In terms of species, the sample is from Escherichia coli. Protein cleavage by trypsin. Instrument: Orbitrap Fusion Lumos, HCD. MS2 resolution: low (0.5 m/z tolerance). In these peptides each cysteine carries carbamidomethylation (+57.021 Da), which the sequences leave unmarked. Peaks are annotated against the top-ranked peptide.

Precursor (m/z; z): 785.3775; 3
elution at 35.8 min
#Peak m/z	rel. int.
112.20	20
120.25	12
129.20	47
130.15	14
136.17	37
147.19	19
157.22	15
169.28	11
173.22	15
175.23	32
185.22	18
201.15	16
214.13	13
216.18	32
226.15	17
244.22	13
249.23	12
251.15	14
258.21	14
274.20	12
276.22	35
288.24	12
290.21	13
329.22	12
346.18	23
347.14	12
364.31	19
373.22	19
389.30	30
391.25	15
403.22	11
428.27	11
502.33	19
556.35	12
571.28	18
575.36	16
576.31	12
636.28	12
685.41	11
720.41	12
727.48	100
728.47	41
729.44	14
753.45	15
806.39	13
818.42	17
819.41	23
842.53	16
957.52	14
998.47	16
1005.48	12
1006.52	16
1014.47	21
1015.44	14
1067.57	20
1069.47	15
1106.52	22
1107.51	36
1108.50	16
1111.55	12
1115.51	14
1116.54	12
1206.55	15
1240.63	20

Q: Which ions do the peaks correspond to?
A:
y6: 727.48
y6 isotope: 728.47
y2: 276.22
b2: 216.18
y1: 175.23
y3: 389.30
y9: 1014.47
y4: 502.33
y6++: 364.31
y7: 842.53
b3++: 173.22
y8: 957.52
y9 isotope: 1015.44
y10: 1115.51
y2-H2O: 258.21
y18++: 1005.48
b6: 636.28
y10 isotope: 1116.54

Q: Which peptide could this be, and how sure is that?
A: SKESGM(+15.99)LELTM(+15.99)TGDDPQLITR (confidence 99%)

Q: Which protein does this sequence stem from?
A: Tyrosine-protein kinase etk (etk, Q8XC28), residues 224 to 244.

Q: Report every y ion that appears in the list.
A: y1, y2, y3, y4, y6, y7, y8, y9, y10 and y18.

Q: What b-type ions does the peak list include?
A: b2, b3 and b6.

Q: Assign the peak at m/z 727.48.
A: The m/z 727.48 peak is y6, meaning the last 6 residues (PQLITR), charge 1+.